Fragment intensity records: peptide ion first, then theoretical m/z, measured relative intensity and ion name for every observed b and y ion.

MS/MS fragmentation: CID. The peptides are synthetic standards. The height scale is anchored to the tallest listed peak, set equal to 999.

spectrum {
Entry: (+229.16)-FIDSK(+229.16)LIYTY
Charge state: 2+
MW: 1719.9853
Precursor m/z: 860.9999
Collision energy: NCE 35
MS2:
377.24; 90 b1,
490.32; 60 b2,
525.32; 220 b5^2,
558.83; 30 y7^2,
559.28; 10 y4,
581.87; 599 b6^2,
605.35; 559 b3,
616.34; 30 y8^2,
638.41; 999 b7^2,
672.36; 10 y5,
692.38; 30 b4,
719.94; 569 b8^2,
770.46; 350 b9^2,
1029.62; 20 y6,
1049.64; 30 b5,
1116.65; 440 y7,
1162.72; 40 b6,
1231.68; 70 y8,
1275.81; 50 b7,
1344.76; 60 y9,
1438.87; 10 b8
}

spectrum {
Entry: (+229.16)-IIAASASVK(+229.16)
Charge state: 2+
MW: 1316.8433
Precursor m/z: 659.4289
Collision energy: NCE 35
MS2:
343.25; 629 b1,
376.28; 599 y1,
431.76; 20 y7^2,
456.34; 569 b2,
475.34; 220 y2,
488.31; 40 y8^2,
527.38; 539 b3,
562.38; 380 y3,
598.41; 470 b4,
633.41; 350 y4,
685.44; 250 b5,
720.45; 569 y5,
756.48; 180 b6,
791.48; 639 y6,
843.51; 180 b7,
862.52; 739 y7,
942.58; 80 b8,
975.60; 999 y8
}

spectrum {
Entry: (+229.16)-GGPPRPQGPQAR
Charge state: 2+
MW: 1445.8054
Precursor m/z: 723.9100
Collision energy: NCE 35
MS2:
287.19; 20 b1,
344.21; 40 b2,
471.27; 20 y4,
528.29; 40 y5,
537.31; 10 b9^2,
552.31; 70 y10^2,
580.82; 40 y11^2,
601.34; 80 b10^2,
636.85; 100 b11^2,
694.42; 999 b5,
753.40; 170 y7,
919.53; 30 b7,
976.55; 20 b8,
1201.66; 20 b10,
1272.70; 110 b11
}

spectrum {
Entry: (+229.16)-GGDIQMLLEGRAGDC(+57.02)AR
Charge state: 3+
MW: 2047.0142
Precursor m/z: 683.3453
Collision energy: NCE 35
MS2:
287.19; 20 b1,
344.21; 20 b2,
403.19; 10 y7^2,
406.19; 659 y3,
431.70; 260 y8^2,
459.24; 340 b3,
496.22; 20 y9^2,
521.21; 30 y4,
552.76; 60 y10^2,
572.32; 110 b4,
578.24; 100 y5,
609.31; 80 y11^2,
649.27; 230 y6,
674.83; 110 y12^2,
700.38; 320 b5,
735.90; 50 b12^2,
738.86; 50 y13^2,
764.41; 40 b13^2,
795.40; 529 y14^2,
805.37; 10 y7,
821.92; 999 b14^2,
831.42; 200 b6,
852.91; 60 y15^2,
862.39; 20 y8,
881.42; 50 y16^2,
901.94; 110 b15^2,
937.46; 220 b16^2,
944.51; 170 b7,
991.44; 10 y9,
1057.59; 50 b8,
1104.52; 10 y10,
1186.63; 100 b9
}

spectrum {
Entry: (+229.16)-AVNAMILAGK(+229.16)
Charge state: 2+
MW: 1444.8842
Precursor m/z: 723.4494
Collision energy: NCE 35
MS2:
301.21; 340 b1,
376.28; 270 y1,
400.28; 300 b2,
431.28; 10 y6^2,
433.30; 799 y2,
504.33; 829 y3,
514.32; 350 b3,
523.82; 10 y8^2,
573.35; 10 y9^2,
585.36; 480 b4,
617.42; 999 y4,
716.40; 509 b5,
730.50; 320 y5,
829.48; 789 b6,
861.54; 400 y6,
932.58; 350 y7,
942.56; 619 b7,
1013.60; 490 b8,
1046.62; 579 y8,
1070.62; 70 b9,
1145.69; 270 y9
}

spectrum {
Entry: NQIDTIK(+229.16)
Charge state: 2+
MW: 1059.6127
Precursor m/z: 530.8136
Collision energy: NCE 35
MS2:
243.11; 350 b2,
353.22; 30 y4^2,
356.19; 350 b3,
376.28; 999 y1,
409.76; 10 y5^2,
471.22; 140 b4,
473.79; 60 y6^2,
489.36; 290 y2,
572.27; 150 b5,
590.41; 220 y3,
685.35; 250 b6,
705.43; 749 y4,
818.52; 609 y5
}

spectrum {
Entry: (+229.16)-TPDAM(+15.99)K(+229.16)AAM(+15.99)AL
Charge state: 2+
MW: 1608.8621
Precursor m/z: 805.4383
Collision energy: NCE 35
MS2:
331.22; 410 b1,
498.77; 30 y7^2,
534.29; 10 y8^2,
543.30; 999 b3,
559.82; 80 b6^2,
595.34; 180 b7^2,
614.33; 50 b4,
630.85; 290 b8^2,
640.33; 260 y10^2,
704.37; 390 b9^2,
739.89; 400 b10^2,
761.37; 70 b5,
849.51; 50 y6,
996.54; 30 y7,
1067.58; 579 y8,
1118.63; 30 b6,
1182.61; 10 y9,
1189.67; 30 b7,
1260.70; 20 b8,
1279.66; 390 y10
}

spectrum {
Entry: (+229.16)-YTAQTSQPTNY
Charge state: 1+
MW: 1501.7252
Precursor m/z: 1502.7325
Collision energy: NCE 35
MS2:
494.22; 50 y4,
565.32; 60 b3,
693.38; 180 b4,
794.42; 160 b5,
881.46; 150 b6,
938.42; 10 y8,
1009.52; 999 b7,
1106.57; 20 b8,
1207.62; 90 b9,
1321.66; 290 b10
}

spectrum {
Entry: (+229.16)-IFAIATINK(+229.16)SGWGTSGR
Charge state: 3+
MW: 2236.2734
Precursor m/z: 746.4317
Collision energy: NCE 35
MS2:
319.17; 10 y3,
332.16; 10 y6^2,
343.25; 190 b1,
420.22; 20 y4,
477.24; 80 y5,
490.32; 190 b2,
561.36; 290 b3,
582.82; 90 y9^2,
639.84; 100 y10^2,
663.32; 60 y6,
674.44; 300 b4,
696.38; 150 y11^2,
715.96; 220 b9^2,
720.34; 160 y7,
759.48; 110 b10^2,
782.43; 280 y13^2,
787.99; 90 b11^2,
807.37; 160 y8,
838.97; 130 y14^2,
846.53; 150 b6,
874.49; 310 y15^2,
881.03; 80 b12^2,
909.54; 90 b13^2,
948.02; 999 y16^2,
959.61; 70 b7,
1003.58; 80 b15^2,
1032.09; 210 b16^2,
1073.66; 60 b8,
1164.63; 40 y9,
1278.68; 70 y10,
1391.76; 20 y11,
1492.81; 30 y12,
1563.84; 30 y13
}

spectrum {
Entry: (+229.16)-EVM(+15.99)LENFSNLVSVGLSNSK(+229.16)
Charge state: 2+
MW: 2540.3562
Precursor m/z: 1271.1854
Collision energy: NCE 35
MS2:
359.21; 33 b1,
376.28; 66 y1,
458.28; 121 b2,
463.31; 55 y2,
560.33; 22 y9^2,
577.35; 88 y3,
605.32; 66 b3,
616.87; 11 y10^2,
664.38; 220 y4,
673.90; 11 y11^2,
717.41; 22 y12^2,
718.40; 44 b4,
777.47; 88 y5,
790.95; 22 y13^2,
834.49; 900 y6,
847.44; 110 b5,
847.97; 44 y14^2,
912.49; 22 y15^2,
933.56; 274 y7,
961.49; 121 b6,
1020.59; 999 y8,
1042.55; 11 y17^2,
1092.08; 33 y18^2,
1108.55; 143 b7,
1119.66; 329 y9,
1195.59; 132 b8,
1232.74; 187 y10,
1309.63; 110 b9,
1346.78; 143 y11,
1422.71; 230 b10,
1433.82; 263 y12,
1521.78; 384 b11,
1580.88; 99 y13,
1608.81; 99 b12,
1694.93; 165 y14,
1707.88; 44 b13,
1764.90; 33 b14,
1823.97; 66 y15,
1877.99; 44 b15,
1937.05; 44 y16,
1965.02; 22 b16
}

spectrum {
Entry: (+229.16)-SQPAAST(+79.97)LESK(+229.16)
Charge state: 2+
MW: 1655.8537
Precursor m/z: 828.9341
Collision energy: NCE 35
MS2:
317.20; 10 b1,
376.28; 70 y1,
445.26; 90 b2,
463.31; 80 y2,
522.76; 10 y7^2,
558.28; 20 y8^2,
592.35; 30 y3,
606.81; 10 y9^2,
613.35; 30 b4,
670.84; 10 y10^2,
684.39; 70 b5,
705.43; 130 y4,
771.42; 999 b6,
973.48; 20 y6,
1044.52; 20 y7,
1115.55; 20 y8,
1194.56; 40 b9,
1212.61; 60 y9,
1281.59; 10 b10
}